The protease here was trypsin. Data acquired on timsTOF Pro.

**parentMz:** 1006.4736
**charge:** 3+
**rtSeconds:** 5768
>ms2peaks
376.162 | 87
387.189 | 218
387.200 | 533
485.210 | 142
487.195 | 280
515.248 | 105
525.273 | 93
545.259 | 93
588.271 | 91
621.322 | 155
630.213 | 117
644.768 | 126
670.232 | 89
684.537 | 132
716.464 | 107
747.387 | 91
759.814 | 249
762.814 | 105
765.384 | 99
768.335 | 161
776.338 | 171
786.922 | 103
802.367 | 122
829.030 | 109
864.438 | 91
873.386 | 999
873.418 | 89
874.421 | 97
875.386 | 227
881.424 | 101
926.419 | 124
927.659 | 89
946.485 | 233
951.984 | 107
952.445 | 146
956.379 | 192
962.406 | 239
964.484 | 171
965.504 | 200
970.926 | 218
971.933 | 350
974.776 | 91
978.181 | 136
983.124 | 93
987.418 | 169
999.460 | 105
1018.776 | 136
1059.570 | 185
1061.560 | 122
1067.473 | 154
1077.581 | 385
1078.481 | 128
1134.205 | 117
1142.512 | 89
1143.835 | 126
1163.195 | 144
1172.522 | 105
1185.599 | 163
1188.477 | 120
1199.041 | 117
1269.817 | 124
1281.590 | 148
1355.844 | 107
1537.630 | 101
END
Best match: LSISGYLETIPDPLTEDWNPC(cam)TQPDR
Assignment confidence: 0.90
Chemical formula: C132H201N33O46S
Explained intensity: 44%
Backbone bonds with an ion: 11 of 25
Measured neutral mass: 3016.399 Da
Order not fixed by the main ion series: L1-Y6, E8-T9, P11-L14, T15-E16, D17-W18, C21-T22, P24-R26
Peak identities: 387.200 y(3), 485.210 y(8)-H2O^2, 487.195 int PC(cam)TQ, 515.248 y(4), 621.322 b(6), 644.768 y(10)^2, 759.814 y(12)^2, 776.338 y(6), 873.386 y(7), 946.485 b(9)-H2O, 962.406 y(16)-NH3^2, 964.484 b(9), 970.926 y(16)^2, 987.418 y(8), 1059.570 b(10)-H2O, 1077.581 b(10), 1142.512 y(19)^2, 1199.041 y(20)^2